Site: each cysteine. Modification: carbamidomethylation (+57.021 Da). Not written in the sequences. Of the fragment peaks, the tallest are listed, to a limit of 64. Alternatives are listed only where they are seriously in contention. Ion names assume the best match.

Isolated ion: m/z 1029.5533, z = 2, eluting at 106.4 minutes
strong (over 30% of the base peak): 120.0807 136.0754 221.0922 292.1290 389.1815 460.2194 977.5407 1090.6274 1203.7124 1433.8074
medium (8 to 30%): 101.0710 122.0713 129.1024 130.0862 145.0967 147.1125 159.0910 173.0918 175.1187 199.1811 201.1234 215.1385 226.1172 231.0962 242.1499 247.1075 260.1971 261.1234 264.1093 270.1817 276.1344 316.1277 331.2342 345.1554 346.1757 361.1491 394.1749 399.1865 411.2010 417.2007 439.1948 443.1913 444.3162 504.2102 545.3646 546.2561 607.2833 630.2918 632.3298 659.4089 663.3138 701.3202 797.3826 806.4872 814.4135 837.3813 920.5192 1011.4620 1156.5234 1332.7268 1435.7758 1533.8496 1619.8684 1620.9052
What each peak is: 120.0807 F immonium, 129.1024 y1-H2O, 130.0862 y1-NH3, 136.0754 Y immonium, 147.1125 y1, 201.1234 int(VT), 215.1385 int(TL), 221.0922 b2, 231.0962 int(TE), 260.1971 y2, 276.1344 int(GAF), 292.1290 b3, 331.2342 y3, 411.2010 a4, 417.2007 int(SVTE), 439.1948 b4, 444.3162 y4, 545.3646 y5, 607.2833 b6-H2O, 659.4089 y6, 837.3813 b8-H2O, 920.5192 y8, 977.5407 y9, 1090.6274 y10, 1203.7124 y11, 1433.8074 y13
Interpretation: YGAFSVTEILGNFNTLALK (0.99)
Mods: none; Monoisotopic mass: 2057.0833 Da; Error: +4.2 ppm; Order not fixed by the main ion series: Y1-G2, S5-V6, T7-E8, N12-F13

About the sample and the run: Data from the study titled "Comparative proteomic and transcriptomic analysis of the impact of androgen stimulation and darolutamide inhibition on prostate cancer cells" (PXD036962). Species: Homo sapiens. Experimental condition: strain: VCaP; material: prostate cancer cell line. Protein cleavage by trypsin. Tandem mass spectra were obtained on Q Exactive Plus by means of HCD fragmentation.